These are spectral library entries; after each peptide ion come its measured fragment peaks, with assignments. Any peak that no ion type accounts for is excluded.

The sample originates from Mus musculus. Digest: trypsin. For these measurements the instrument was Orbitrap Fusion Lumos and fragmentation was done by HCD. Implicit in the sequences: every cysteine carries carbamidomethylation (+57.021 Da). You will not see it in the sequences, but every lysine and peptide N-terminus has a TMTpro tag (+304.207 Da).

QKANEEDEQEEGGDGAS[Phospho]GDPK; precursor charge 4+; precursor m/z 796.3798
(274.690 35) [y2²⁺], (305.214 7) [intact tag], (433.291 5) [b2²⁺], (451.320 25) [y1], (468.810 8) [b3²⁺],
(525.831 7) [b4²⁺], (548.372 100) [y2], (590.352 10) [b5²⁺], (654.873 12) [b6²⁺], (663.397 4) [y3],
(712.387 28) [b7²⁺], (720.420 3) [y4], (776.908 21) [b8²⁺], (840.937 16) [b9²⁺], (896.949 4) [b10-NH3²⁺],
(905.458 15) [b10²⁺], (969.979 9) [b11²⁺], (998.491 3) [b12²⁺], (1084.513 5) [b14²⁺]
Certainty: near certain, 99%

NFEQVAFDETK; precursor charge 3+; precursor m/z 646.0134
(120.081 25) [Imm-F], (191.118 6) [AF-CO internal], (217.082 5) [DE-CO internal], (219.113 4) [AF internal], (235.107 4) [FD-CO internal],
(240.098 4) [EQ-H2O internal], (245.077 7) [DE internal], (258.108 3) [EQ internal], (263.102 10) [FD internal], (277.118 3) [FE internal],
(305.214 8) [intact tag], (334.139 5) [AFD internal], (389.717 3) [y4-H2O²⁺], (392.145 3) [FDE internal], (419.257 26) [b1],
(451.320 45) [y1], (538.330 5) [a2], (552.367 43) [y2], (566.325 44) [b2], (663.399 9) [y3-H2O],
(667.373 4) [a3], (681.409 22) [y3], (695.368 53) [b3], (778.425 6) [y4-H2O], (795.431 10) [a4],
(796.436 31) [y4], (805.416 2) [b4-H2O], (823.426 100) [b4], (894.499 4) [a5], (922.494 20) [b5],
(925.493 4) [y5-H2O], (943.504 18) [y5], (993.531 18) [b6], (1014.542 7) [y6]
Certainty: near certain, 99%

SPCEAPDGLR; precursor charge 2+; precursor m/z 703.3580
(158.092 4) [y1-NH3], (175.119 20) [y1], (270.108 5) [PDG internal], (305.214 12) [intact tag], (328.198 4) [y3-NH3],
(345.224 100) [y3], (364.251 8) [a1], (387.133 5) [PCE internal], (392.246 38) [b1], (458.170 7) [PCEA internal],
(540.277 9) [y5-NH3], (557.304 8) [y5], (628.341 25) [y6], (694.354 4) [precursor-H2O²⁺], (757.384 4) [y7],
(778.372 14) [b4], (849.408 14) [b5], (997.438 4) [y9-NH3], (1014.466 29) [y9], (1061.487 12) [b7]
Certainty: near certain, 99%

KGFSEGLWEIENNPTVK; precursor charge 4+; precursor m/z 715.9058
(120.081 15) [Imm-F], (159.091 33) [Imm-W], (171.113 9) [GL internal], (181.097 6) [PT-H2O internal], (199.107 9) [PT internal],
(305.214 27) [intact tag], (316.129 6) [WE internal], (369.262 9) [b1²⁺], (374.748 10) [y4²⁺], (451.320 73) [y1],
(471.308 5) [b3²⁺], (514.823 11) [b4²⁺], (550.388 41) [y2], (579.344 14) [b5²⁺], (607.854 50) [b6²⁺],
(651.436 19) [y3], (664.396 100) [b7²⁺], (748.488 54) [y4], (757.434 44) [b8²⁺], (812.953 5) [b9-H2O²⁺],
(821.957 81) [b9²⁺], (878.500 8) [b10²⁺], (943.022 6) [b11²⁺]
Certainty: near certain, 99%

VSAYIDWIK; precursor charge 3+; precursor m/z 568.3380
(136.076 26) [Imm-Y], (159.091 75) [Imm-W], (305.214 60) [intact tag], (404.283 18) [b1], (451.319 100) [y1],
(473.301 5) [b2-H2O], (491.315 10) [b2], (562.351 43) [b3], (564.403 45) [y2], (697.419 9) [a4],
(725.414 45) [b4], (750.480 6) [y3], (838.498 7) [b5], (865.508 6) [y4], (953.525 42) [b6]
Certainty: near certain, 99%